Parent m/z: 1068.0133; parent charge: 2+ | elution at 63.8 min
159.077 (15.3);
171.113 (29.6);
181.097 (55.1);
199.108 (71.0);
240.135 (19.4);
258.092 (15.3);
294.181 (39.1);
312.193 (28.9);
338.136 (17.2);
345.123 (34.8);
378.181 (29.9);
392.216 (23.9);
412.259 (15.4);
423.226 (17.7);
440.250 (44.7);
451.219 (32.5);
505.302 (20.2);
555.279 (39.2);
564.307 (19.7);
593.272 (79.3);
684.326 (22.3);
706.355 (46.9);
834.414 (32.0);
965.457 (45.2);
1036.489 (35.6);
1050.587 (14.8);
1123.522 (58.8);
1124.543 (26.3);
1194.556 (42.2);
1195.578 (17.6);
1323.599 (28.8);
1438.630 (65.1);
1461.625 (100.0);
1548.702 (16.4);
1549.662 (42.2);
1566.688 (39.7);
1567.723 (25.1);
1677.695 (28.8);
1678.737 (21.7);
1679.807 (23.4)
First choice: ASVPTIQDQ(+0.98)ASAMQLSQC(+57.02)AK [99%]
Molecular formula: C87H147N25O33S2 | Theoretical neutral mass: 2134.0035 Da | Error: +4.0 ppm | Bond coverage: 12 of 19 | Residues the ladder does not order: A1-S2, V3-I6, S16-Q17, C18-K20
Annotation: b2+ (159.077); internal PT-CO (171.113); internal PT-H2O (181.097); internal PT (199.108); b3-H2O+ (240.135); internal PTI-H2O (294.181); internal PTI (312.193); y3+ (378.181); internal PTIQ (440.250); internal PTIQD (555.279); y5+ (593.272); y6+ (706.355); y7+ (834.414); y8+ (965.457); y9+ (1036.489); y10+ (1123.522); y11+ (1194.556); y12+ (1323.599); y13+ (1438.630); y14-NH3+ (1549.662); y14+ (1566.688)

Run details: Species sampled: Homo sapiens. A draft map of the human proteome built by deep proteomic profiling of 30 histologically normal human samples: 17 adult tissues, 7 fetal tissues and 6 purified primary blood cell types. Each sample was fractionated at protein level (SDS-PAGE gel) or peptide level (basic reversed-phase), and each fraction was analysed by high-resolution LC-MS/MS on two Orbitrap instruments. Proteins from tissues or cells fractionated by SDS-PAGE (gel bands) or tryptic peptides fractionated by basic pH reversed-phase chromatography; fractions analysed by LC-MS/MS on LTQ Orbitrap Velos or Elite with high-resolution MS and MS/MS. Sample conditions: clinical group: histologically normal; time: adult; material: platelets; extract: SDS-PAGE gel protein fractionation; method: gel fractionation, LTQ Orbitrap Elite; fraction: 01. Proteins were proteolysed with trypsin. MS/MS fragmentation: HCD.